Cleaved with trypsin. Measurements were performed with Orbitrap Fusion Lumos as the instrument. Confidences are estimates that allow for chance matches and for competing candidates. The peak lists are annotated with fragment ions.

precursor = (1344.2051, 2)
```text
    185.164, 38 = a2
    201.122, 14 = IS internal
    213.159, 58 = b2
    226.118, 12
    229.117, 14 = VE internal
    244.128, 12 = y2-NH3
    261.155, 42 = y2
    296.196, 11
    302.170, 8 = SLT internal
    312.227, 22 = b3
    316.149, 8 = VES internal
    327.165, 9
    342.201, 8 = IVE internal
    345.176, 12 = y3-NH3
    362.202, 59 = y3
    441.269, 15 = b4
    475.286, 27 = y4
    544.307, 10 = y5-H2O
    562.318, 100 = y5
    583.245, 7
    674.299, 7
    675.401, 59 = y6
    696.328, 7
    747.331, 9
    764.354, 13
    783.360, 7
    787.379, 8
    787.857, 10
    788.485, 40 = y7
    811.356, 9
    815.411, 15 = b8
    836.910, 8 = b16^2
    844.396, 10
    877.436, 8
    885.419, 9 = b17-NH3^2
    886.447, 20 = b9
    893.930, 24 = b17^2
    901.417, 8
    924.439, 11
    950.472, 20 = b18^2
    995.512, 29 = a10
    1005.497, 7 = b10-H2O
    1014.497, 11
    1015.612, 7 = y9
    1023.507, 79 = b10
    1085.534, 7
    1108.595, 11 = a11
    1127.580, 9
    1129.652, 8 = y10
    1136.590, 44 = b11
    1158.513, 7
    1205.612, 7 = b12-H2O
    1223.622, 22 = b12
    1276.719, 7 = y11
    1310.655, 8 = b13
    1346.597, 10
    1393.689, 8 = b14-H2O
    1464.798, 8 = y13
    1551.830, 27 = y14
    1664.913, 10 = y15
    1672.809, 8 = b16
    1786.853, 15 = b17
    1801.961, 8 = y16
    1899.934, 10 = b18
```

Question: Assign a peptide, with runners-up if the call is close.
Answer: VIVESTGEAHISSTFNNIIISLTNK
Match probability: 99%